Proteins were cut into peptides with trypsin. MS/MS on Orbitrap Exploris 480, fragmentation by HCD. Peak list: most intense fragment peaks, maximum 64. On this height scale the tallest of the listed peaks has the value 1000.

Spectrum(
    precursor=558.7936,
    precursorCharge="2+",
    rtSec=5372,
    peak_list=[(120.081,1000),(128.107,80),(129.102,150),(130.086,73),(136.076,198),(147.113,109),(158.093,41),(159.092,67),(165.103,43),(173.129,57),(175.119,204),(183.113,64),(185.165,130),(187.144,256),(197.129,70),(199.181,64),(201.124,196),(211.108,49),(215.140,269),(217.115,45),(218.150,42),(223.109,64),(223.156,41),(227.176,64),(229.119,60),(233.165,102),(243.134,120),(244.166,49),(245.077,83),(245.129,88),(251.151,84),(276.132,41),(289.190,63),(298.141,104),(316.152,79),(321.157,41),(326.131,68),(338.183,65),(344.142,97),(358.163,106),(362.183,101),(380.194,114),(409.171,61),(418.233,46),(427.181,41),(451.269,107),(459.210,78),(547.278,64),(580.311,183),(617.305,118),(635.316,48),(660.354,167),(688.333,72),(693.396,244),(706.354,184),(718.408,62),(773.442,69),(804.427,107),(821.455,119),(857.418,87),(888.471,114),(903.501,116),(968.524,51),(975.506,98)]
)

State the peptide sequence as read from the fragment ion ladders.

Precursor m/z 558.7936 at 2+ works out to 1115.573 Da neutral mass.

y ions in order from the C-terminus, measured from water plus a proton (19.018):
y1 147.113: +128.095 = K
y2 218.150: +71.037 = A
y3 289.190: +71.040 = A
y4 418.233: +129.043 = E
y5 547.278: +129.045 = E
y6 660.354: +113.076 = L/I
y7 773.442: +113.088 = L/I
y8 888.471: +115.029 = D
y9 975.506: +87.035 = S
Interval from the last y ion to the full peptide (MH+): 141.07 = V with the terminal +42.01

We read the b series from the N-terminus, starting from a proton (1.007):
b2 229.119: +228.112 = a gap that could be D + L/I, or E + V, or M + P
b3 344.142: +115.023 = D

Match = (+42.01)-VSDILEEAAK, mass (calc.) = 1115.571 Da. The masses do not tell L from I, so that choice is not read from the ladders.

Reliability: probable, 85%
Fragment ions: y1-H2O = 129.102; y1-NH3 = 130.086; y1 = 147.113; a2 = 201.124; b2-H2O = 211.108; y2 = 218.150; b2 = 229.119; y3 = 289.190; a3 = 316.152; b3-H2O = 326.131; b3 = 344.142; y4 = 418.233; y5 = 547.278; y6 = 660.354; y7 = 773.442; y8 = 888.471; y9 = 975.506